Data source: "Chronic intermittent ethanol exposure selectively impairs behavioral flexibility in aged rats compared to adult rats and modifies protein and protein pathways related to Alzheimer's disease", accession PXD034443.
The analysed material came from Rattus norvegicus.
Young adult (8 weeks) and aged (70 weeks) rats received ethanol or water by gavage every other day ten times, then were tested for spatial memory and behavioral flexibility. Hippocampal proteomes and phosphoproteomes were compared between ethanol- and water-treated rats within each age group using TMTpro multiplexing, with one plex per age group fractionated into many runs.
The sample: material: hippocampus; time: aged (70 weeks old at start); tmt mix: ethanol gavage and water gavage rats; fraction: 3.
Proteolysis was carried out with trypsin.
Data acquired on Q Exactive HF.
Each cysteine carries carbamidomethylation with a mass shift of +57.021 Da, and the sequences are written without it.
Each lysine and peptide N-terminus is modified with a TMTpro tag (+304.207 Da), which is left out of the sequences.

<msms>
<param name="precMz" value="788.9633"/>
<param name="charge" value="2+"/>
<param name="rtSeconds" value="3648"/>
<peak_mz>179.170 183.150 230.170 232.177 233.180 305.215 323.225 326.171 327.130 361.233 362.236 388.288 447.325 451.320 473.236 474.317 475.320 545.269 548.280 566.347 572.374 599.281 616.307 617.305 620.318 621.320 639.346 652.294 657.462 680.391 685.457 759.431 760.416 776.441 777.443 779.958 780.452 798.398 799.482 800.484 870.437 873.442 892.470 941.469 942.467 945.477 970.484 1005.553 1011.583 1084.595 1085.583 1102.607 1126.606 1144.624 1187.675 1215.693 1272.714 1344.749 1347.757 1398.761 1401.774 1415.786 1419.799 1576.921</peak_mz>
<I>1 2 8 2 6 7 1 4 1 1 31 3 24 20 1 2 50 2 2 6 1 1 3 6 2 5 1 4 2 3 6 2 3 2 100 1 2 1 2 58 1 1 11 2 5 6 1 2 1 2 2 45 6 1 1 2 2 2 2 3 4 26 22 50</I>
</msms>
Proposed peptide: GIPLDPNDK (99%)
Mods: only the fixed ones | Share of listed intensity explained: 77% | Protein match: Prolow-density lipoprotein receptor-related protein 1 (Lrp1, G3V928) | Taxon: Rattus norvegicus | Stretches of unproven order: none
Assignments: 451.320 is y1 | 566.347 is y2 | 680.391 is y3 | 777.443 is y4 | 892.470 is y5 | 1005.553 is y6 | 1102.607 is y7 | 1215.693 is y8 | 362.236 is b1 | 475.320 is b2 | 572.374 is b3 | 685.457 is b4 | 800.484 is b5 | 1011.583 is b7 | 1126.606 is b8 | 759.431 is y4-H2O | 760.416 is y4-NH3 | 1084.595 is y7-H2O | 1085.583 is y7-NH3 | 447.325 is a2 | 657.462 is a4 | 779.958 is p-H2O^2 | 780.452 is p-NH3^2 | 1576.921 is p | 326.171 is int PLD | 327.130 is int DPN | 652.294 is int PLDPND | 305.215 is tag ion